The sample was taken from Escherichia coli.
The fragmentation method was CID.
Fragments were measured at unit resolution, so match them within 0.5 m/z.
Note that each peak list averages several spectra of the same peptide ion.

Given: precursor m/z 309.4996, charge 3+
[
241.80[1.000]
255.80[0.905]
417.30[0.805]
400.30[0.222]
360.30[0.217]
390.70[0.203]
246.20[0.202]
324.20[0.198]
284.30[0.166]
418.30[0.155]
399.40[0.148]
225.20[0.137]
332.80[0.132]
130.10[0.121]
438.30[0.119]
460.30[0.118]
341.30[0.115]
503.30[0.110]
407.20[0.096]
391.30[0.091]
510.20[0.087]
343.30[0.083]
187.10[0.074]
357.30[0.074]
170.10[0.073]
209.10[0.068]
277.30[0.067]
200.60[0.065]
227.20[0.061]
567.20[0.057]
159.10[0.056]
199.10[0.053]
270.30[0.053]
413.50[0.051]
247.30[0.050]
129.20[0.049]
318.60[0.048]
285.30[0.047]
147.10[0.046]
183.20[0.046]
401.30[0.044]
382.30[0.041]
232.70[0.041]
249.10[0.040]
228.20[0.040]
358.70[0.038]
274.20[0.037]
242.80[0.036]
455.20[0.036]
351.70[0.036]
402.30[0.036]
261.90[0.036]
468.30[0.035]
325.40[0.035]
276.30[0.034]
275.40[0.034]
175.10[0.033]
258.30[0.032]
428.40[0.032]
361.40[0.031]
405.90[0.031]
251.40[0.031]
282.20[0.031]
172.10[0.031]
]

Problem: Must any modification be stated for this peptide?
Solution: None to report.

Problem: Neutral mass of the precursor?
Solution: That works out to 925.477 Da: (m/z − 1.00728) × 3.

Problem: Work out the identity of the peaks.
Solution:
147.10,y1
246.20,y2
360.30,y3
417.30,y4
225.20,b2
324.20,b3
510.20,b4
255.80,b4 2+
284.30,b5 2+
341.30,b6 2+
390.70,b7 2+
130.10,y1-NH3
400.30,y4-NH3
159.10,immonium W
361.40,y3 isotope
401.30,y4-NH3 isotope
418.30,y4 isotope

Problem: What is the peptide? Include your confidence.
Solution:
1) SHVWGNVK (99%)

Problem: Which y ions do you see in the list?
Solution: y1, y2, y3 and y4.

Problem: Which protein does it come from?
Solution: 3-oxoacyl-[acyl-carrier-protein] synthase 1 (fabB, P0A953), residues 46 to 53.

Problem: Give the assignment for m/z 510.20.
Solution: The peak at m/z 510.20 is the ion b4, which here means the first 4 residues (SHVW), charge 1+.